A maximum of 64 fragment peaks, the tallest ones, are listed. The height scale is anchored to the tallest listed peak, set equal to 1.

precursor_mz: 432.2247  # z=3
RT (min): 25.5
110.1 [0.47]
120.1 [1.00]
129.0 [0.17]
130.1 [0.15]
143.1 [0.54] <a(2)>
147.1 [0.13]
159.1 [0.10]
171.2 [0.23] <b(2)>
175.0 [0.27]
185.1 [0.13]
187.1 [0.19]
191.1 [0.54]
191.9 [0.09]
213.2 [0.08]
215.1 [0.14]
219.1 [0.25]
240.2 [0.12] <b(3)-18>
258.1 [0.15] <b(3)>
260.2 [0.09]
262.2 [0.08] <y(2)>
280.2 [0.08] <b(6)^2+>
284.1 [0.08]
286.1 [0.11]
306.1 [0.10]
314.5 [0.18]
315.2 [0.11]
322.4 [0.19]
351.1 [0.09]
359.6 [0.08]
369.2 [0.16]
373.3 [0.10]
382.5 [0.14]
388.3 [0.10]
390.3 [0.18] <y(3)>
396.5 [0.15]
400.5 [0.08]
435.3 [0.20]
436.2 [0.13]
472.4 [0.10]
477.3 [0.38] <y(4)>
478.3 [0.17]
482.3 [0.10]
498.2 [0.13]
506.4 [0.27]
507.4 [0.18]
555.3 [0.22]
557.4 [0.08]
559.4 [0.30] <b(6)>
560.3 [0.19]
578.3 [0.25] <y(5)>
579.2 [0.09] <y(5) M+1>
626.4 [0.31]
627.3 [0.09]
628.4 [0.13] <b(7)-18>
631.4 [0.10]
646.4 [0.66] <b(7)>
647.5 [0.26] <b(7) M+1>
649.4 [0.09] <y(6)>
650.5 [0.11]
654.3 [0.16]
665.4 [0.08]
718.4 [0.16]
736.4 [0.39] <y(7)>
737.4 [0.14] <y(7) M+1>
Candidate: GLSSTLSATSQSR
ID confidence: high, 99%
Mods: none
Chemical formula: C51H91N17O22
Bond coverage: 8 of 12
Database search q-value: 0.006
Source protein: Uncharacterized protein (TGME49_255160, S8F0C2)
Position in protein: 234-246
Order not shown by the fragments: G1-L2, S4-L6, S12-R13

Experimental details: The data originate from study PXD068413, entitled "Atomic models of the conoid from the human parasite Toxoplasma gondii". organism=Toxoplasma gondii. Proteins were proteolysed with trypsin. Instrument for these spectra: Orbitrap Eclipse. MS2 resolution: low (0.5 m/z tolerance).